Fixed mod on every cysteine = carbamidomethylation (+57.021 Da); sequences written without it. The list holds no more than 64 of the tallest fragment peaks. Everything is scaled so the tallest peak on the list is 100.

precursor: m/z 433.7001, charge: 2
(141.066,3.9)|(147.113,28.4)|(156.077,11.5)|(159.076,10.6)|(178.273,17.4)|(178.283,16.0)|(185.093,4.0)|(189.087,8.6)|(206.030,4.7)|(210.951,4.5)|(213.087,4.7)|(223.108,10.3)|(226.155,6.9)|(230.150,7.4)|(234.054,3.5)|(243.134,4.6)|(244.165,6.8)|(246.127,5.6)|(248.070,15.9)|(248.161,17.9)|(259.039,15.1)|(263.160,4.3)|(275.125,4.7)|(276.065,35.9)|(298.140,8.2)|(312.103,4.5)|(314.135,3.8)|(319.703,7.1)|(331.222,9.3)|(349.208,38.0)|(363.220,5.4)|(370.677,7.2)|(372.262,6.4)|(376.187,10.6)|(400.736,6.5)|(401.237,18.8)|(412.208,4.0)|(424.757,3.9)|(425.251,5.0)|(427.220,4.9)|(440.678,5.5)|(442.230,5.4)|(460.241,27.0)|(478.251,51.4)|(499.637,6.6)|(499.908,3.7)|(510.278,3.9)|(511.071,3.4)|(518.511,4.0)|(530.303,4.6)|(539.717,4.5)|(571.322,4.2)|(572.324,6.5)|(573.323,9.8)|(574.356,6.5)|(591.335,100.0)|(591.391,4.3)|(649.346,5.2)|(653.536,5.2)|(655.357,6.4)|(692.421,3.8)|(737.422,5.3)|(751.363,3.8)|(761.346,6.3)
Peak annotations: 147.11 -> y1 +K, 248.16 -> y2 +T, 349.21 -> y3 +T, 478.25 -> y4 +E, 591.34 -> y5 +L, 751.36 -> y6 +C, 376.19 -> y6 2+, 276.07 -> b2 +DC, 230.15 -> y2-H2O, 460.24 -> y4-H2O, 573.32 -> y5-H2O, 248.07 -> a2, 243.13 -> internal LE
Interpretation: DCLETTK - secure, 99%
PTMs: only the fixed ones
Calculated monoisotopic mass: 865.3851 Da
Precursor mass error: +0.6 ppm
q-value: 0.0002
Protein's organism: Homo sapiens
Observed mass: 865.386 Da

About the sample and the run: Species listed for the study: Homo sapiens and Mus musculus. Sample conditions: genotype: JMJD5 wild type. The protease used was trypsin. The instrument was Orbitrap Fusion Lumos, and the fragmentation method was HCD.